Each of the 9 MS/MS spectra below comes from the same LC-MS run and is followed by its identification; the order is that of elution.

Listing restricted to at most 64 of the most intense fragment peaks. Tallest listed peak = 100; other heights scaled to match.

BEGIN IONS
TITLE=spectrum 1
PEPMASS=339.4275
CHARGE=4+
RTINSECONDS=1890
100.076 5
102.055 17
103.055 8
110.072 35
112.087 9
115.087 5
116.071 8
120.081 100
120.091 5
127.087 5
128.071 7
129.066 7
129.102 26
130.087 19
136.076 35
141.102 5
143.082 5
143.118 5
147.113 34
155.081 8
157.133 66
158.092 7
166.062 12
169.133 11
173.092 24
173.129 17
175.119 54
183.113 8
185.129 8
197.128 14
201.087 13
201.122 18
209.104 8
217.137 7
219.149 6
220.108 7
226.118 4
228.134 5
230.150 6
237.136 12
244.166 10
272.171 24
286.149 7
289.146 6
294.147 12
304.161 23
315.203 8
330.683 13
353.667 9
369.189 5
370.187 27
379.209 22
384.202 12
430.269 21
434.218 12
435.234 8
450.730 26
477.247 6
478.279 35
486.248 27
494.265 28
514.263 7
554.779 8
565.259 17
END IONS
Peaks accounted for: 175.119: y1 +R, 304.161: y2 +E, 450.730: y7^2, 486.248: y8^2 +A, 554.779: y9^2 +H, 370.187: y9^3, 384.202: b3 +FVH, 158.092: y1-NH3, 286.149: y2-H2O, 514.263: y4-H2O, 477.247: y8-H2O^2, 219.149: a2, 369.189: int PRD, 102.055: imm(E), 110.072: imm(H), 112.087: imm(R-NH3), 120.081: imm(F)
Peptide candidates:
  FVHAPRDEVER (very high)
Protein match: C3H1-type domain-containing protein (CELE_Y53G8AR.9, Q9N3F7)
Location: 107-117

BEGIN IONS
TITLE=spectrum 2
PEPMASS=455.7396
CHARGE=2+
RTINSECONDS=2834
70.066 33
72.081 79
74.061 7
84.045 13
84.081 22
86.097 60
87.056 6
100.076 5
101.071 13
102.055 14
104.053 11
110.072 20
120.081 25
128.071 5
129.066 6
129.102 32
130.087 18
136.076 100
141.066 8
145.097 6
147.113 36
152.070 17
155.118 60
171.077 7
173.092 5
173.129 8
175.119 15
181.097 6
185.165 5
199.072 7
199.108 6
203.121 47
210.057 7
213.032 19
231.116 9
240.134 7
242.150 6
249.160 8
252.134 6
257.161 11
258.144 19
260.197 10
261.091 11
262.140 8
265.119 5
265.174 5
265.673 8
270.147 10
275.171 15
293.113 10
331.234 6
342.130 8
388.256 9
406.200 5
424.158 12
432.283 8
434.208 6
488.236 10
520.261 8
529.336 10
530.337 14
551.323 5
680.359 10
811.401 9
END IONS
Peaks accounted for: 147.113: y1 +K, 275.171: y2 +Q, 388.256: y3 +I, 551.323: y4 +Y, 680.359: y5 +E, 811.401: y6 +M, 406.200: y6^2, 231.116: b2 +VM, 129.102: y1-H2O, 130.087: y1-NH3, 257.161: y2-H2O, 258.144: y2-NH3, 203.121: a2, 242.150: int IQ, 261.091: int ME, 265.119: int EY-CO, 293.113: int EY, 72.081: imm(V), 84.045: imm(E-H2O), 84.081: imm(K-NH3), 86.097: imm(L/I), 101.071: imm(Q), 102.055: imm(E), 104.053: imm(M), 136.076: imm(Y)
Peptide candidates:
  VMEYIQK (very high)
Protein match: Probable clathrin heavy chain 1 (chc-1, P34574)
Location: 1042-1048

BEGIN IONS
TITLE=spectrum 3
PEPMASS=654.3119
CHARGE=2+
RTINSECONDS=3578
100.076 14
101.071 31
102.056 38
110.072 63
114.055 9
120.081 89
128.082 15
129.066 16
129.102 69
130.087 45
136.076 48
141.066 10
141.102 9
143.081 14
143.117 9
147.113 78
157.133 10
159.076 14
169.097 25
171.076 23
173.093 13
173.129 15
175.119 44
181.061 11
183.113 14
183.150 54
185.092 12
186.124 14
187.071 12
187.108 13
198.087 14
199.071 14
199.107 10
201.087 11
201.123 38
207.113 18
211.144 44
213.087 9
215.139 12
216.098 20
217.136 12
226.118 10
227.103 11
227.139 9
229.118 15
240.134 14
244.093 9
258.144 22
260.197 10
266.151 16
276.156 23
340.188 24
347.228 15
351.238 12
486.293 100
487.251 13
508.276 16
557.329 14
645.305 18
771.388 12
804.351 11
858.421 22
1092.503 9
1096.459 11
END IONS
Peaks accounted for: 147.113: y1 +K, 260.197: y2 +I, 347.228: y3 +S, 771.388: y7, 858.421: y8 +S, 216.098: b2 +QS, 129.102: y1-H2O, 130.087: y1-NH3, 198.087: b2-H2O, 199.071: b2-NH3, 101.071: a1, 645.305: p-H2O^2, 120.081: imm(F), 136.076: imm(Y)
Peptide candidates:
  QSSFSSSSYSIK (very high)
Protein match: Calponin-homology (CH) domain-containing protein (aspm-1, O17666)
Location: 1149-1160

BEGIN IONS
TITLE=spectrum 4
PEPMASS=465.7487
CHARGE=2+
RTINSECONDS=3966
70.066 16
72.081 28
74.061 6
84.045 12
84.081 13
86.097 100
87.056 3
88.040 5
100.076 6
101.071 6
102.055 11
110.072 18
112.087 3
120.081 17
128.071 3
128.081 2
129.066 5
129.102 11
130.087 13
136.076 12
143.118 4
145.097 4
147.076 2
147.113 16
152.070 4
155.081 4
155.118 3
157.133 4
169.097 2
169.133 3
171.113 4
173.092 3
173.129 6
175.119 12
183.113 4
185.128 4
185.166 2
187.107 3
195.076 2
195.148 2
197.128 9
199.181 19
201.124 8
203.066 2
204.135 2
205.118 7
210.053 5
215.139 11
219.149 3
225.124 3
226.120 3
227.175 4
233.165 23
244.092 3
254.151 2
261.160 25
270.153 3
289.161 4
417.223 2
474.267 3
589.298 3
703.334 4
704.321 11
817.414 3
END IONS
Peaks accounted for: 175.119: y1 +R, 474.267: y4 +EIG, 589.298: y5 +D, 704.321: y6 +D, 227.175: b2 +LL, 199.181: a2, 84.045: imm(E-H2O), 86.097: imm(L/I), 88.040: imm(D), 102.055: imm(E), 112.087: imm(R-NH3)
Peptide candidates:
  LLDDEIGR (very high)
Protein match: Female germline-specific tumor suppressor gld-1 (gld-1, Q17339)
Location: 173-180

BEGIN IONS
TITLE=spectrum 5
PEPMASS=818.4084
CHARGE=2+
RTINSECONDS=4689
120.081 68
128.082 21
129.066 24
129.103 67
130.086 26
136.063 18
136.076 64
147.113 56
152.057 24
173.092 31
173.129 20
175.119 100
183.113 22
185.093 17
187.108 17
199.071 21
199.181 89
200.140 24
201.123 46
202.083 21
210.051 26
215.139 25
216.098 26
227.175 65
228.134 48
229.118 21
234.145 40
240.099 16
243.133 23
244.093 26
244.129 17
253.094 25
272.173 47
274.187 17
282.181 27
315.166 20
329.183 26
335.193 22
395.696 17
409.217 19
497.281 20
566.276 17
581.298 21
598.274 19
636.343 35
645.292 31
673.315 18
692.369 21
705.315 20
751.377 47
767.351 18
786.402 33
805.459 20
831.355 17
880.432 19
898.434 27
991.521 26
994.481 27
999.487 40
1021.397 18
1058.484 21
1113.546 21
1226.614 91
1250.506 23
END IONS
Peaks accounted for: 147.113: y1 +K, 234.145: y2 +S, 335.193: y3 +T, 645.292: y5 +YM[Oxidation], 831.355: y7 +AD, 1058.484: y9 +NI, 598.274: y10^2 +H, 705.315: y12^2 +VD, 227.175: b2 +LI, 692.369: b6, 805.459: b7 +I, 991.521: b9 +AD, 129.103: y1-H2O, 130.086: y1-NH3, 994.481: y9-CH4SO, 566.276: y10-CH4SO^2, 199.181: a2, 786.402: p-CH4SO^2, 136.076: imm(Y)
Peptide candidates:
  LIVDHNIADYM[Oxidation]TSK (very high)
Protein match: Pre-mRNA-splicing factor 8 homolog (prp-8, P34369)
Location: 991-1004

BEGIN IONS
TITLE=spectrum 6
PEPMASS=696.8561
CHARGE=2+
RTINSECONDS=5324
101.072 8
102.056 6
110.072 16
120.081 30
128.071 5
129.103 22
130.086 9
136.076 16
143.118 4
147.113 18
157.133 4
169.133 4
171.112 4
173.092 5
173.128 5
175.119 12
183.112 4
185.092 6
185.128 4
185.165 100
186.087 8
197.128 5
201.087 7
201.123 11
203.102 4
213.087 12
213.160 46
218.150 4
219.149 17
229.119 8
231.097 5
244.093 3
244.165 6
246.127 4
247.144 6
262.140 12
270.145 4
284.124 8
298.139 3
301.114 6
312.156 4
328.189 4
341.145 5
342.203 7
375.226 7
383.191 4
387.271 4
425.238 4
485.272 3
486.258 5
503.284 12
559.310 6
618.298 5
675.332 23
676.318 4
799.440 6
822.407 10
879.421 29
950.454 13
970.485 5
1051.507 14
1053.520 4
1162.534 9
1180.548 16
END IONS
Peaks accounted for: 147.113: y1 +K, 262.140: y2 +D, 375.226: y3 +L, 503.284: y4 +Q, 675.332: y6 +GD, 822.407: y7 +F, 879.421: y8 +G, 950.454: y9 +A, 1051.507: y10 +T, 1180.548: y11 +E, 213.160: b2 +LV, 342.203: b3 +E, 129.103: y1-H2O, 130.086: y1-NH3, 485.272: y4-H2O, 486.258: y4-NH3, 1162.534: y11-H2O, 425.238: b4-H2O, 185.165: a2, 173.092: int TA, 201.123: int VE-CO, 203.102: int ET-CO, 213.087: int ET-H2O, 229.119: int VE, 231.097: int ET, 244.093: int DQ, 301.114: int GDQ, 101.072: imm(Q), 102.056: imm(E), 120.081: imm(F)
Peptide candidates:
  LVETAGFGDQLDK (very high)
Protein match: Septin-type G domain-containing protein (unc-61, Q8I4C9)
Location: 225-237

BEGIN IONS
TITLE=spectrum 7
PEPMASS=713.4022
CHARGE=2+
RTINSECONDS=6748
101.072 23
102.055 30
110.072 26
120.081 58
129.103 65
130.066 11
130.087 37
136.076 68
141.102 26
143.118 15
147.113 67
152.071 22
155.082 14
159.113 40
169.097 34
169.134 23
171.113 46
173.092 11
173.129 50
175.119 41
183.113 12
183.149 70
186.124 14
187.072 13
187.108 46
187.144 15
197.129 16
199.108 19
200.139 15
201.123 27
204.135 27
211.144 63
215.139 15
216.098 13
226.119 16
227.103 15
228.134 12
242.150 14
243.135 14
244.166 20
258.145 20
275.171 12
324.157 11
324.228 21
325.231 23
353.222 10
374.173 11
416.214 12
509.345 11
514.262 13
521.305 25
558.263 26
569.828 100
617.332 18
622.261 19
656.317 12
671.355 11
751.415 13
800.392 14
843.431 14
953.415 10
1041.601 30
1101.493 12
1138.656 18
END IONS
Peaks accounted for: 147.113: y1 +K, 275.171: y2 +Q, 1041.601: y10, 521.305: y10^2, 1138.656: y11 +P, 569.828: y11^2, 187.108: b2 +SV, 129.103: y1-H2O, 130.087: y1-NH3, 258.145: y2-NH3, 169.097: b2-H2O, 159.113: a2, 228.134: int VAG, 242.150: int AGI, 324.157: int PPE, 101.072: imm(Q), 102.055: imm(E)
Peptide candidates:
  SVTPPESVAGILQK (high)
Protein match: Integrator complex subunit 1 RPB2-binding domain-containing protein (ints-1, O01483)
Location: 1356-1369

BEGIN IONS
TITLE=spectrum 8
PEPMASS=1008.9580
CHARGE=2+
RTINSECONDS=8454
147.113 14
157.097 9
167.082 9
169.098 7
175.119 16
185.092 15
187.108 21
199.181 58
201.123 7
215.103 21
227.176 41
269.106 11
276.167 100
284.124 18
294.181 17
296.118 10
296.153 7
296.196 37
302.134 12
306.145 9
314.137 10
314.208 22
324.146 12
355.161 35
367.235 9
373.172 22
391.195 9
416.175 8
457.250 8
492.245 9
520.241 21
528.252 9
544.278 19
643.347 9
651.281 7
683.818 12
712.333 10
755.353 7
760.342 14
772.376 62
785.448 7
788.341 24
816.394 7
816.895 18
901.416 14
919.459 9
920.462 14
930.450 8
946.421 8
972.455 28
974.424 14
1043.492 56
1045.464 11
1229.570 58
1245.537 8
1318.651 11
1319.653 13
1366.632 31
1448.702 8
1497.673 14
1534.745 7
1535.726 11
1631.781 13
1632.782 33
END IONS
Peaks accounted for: 175.119: y1 +R, 276.167: y2 +T, 391.195: y3 +D, 528.252: y4 +H, 772.376: y6 +PF, 901.416: y7 +E, 972.455: y8 +A, 1043.492: y9 +A, 1229.570: y10 +W, 1366.632: y11 +H, 683.818: y11^2, 1497.673: y12 +M, 215.103: b2 +DV, 302.134: b3 +S, 373.172: b4 +A, 520.241: b5 +F, 651.281: b6 +M, 788.341: b7 +H, 974.424: b8 +W, 1045.464: b9 +A, 1245.537: b11 +AE, 755.353: y6-NH3, 284.124: b3-H2O, 355.161: b4-H2O, 187.108: a2, 492.245: a5, 760.342: a7, 946.421: a8, 269.106: int MH, 296.153: int HW-CO, 306.145: int SAF, 324.146: int HW, 416.175: int FMH
Peptide candidates:
  DVSAFMHWAAEPFHDTR (very high)
Protein match: Cytochrome c domain-containing protein (cyc-1, Q18853)
Location: 221-237
Another precursor seems to contribute: IISAPSEGGANVFEVSYFK, charge 2, m/z 1008.01; its peaks: 147.113: y1, 227.176: b2, 294.181: y2, 314.208: b3, 544.278: y4, 643.347: y5, 919.459: y7

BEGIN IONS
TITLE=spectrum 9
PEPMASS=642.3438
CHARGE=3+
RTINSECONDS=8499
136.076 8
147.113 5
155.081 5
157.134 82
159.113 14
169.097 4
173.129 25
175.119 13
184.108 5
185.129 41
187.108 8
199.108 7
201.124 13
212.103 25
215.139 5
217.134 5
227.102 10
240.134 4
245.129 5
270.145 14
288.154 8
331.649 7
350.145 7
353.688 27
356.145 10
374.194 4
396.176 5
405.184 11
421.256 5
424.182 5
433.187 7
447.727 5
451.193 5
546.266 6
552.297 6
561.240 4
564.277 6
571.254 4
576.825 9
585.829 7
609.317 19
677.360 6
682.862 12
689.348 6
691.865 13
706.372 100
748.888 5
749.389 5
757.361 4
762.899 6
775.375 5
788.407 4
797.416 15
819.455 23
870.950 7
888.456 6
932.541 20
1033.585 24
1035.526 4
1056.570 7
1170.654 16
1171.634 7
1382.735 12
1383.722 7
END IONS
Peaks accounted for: 147.113: y1 +K, 1056.570: y10, 762.899: y14^2, 201.124: b2 +SL, 288.154: b3 +S, 682.862: b13^2, 270.145: b3-H2O, 173.129: a2
Peptide candidates:
  SLSIPEELGTVTHVLSDK (high)
Protein match: Phospholipid-transporting ATPase (tat-4, Q7JPE3)
Location: 416-433

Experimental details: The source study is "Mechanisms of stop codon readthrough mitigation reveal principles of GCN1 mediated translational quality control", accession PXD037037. Species in the dataset: Caenorhabditis elegans and Homo sapiens. Protein digestion was performed with trypsin. MS2 spectra: HCD, acquired on Q Exactive HF.